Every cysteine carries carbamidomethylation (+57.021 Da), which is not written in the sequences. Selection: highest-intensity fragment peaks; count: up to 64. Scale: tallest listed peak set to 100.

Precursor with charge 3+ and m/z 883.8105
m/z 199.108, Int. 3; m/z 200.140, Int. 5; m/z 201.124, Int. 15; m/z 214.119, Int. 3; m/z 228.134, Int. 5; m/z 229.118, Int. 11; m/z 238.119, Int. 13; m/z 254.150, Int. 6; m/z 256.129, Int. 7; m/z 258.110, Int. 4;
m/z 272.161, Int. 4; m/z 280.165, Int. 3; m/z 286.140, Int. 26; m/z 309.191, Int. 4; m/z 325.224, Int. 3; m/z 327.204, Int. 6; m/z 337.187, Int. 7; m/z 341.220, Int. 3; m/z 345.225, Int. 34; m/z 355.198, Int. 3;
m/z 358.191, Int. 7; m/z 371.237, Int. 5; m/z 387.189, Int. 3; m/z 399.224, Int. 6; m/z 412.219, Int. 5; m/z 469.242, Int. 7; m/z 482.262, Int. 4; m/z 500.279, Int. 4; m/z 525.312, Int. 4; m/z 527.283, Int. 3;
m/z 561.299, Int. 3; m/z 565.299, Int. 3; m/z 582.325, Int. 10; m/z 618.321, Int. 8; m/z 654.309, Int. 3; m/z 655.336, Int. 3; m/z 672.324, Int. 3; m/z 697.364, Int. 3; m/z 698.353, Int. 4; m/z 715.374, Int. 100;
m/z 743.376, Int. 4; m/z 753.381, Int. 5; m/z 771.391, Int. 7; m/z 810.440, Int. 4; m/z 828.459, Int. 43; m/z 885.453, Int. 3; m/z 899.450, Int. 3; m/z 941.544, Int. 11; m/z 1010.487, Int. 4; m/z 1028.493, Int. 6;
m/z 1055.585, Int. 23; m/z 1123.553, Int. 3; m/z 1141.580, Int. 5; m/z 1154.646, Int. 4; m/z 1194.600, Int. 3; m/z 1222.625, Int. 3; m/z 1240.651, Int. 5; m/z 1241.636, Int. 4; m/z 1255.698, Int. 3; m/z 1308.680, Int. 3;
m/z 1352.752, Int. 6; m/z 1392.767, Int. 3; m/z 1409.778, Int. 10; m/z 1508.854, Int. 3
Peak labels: 345.225 is y3 +GIR, 561.299 is y5 +TD, 618.321 is y6 +G, 715.374 is y7 +P, 358.191 is y7^2, 828.459 is y8 +L, 941.544 is y9 +I, 1055.585 is y10 +N, 1154.646 is y11 +V, 1255.698 is y12 +T, 1352.752 is y13 +P, 1409.778 is y14 +G, 1508.854 is y15 +V, 229.118 is b2 +DL, 286.140 is b3 +G, 399.224 is b4 +L, 672.324 is b7 +TDG, 771.391 is b8 +V, 899.450 is b9 +Q, 1028.493 is b10 +E, 1141.580 is b11 +L, 1240.651 is b12 +V, 697.364 is y7-H2O, 698.353 is y7-NH3, 810.440 is y8-H2O, 482.262 is b5-H2O, 654.309 is b7-H2O, 753.381 is b8-H2O, 1010.487 is b10-H2O, 1123.553 is b11-H2O, 1222.625 is b12-H2O, 201.124 is a2, 199.108 is PT internal, 200.140 is VQ-CO internal, 214.119 is VN internal, 228.134 is VQ internal, 238.119 is GPT-H2O internal, 254.150 is VGP internal, 256.129 is GPT internal, 258.110 is QE internal, 272.161 is GLT internal, 327.204 is VNI internal, 341.220 is NIL internal, 355.198 is VGPT internal, 387.189 is GLTD internal, 412.219 is PTVN internal
Possible identities: {"DLGLTDGVQELVGPTVNILPGTDGIR": "99%"}
PTMs: none | Formula: C115H193N31O40 | Bond coverage: 19 of 25 | Residues whose order the peaks leave open: D1-L2, T5-G7, T22-D23, G24-R26

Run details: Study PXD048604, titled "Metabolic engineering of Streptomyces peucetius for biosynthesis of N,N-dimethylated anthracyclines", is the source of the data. Sampled organism(s): Streptomyces peucetius subsp. caesius. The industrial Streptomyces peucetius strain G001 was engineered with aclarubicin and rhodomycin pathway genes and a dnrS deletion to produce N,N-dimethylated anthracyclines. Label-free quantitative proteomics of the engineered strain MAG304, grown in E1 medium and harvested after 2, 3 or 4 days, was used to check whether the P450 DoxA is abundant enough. Protein cleavage by trypsin. Run on Q Exactive HF, fragmented with HCD.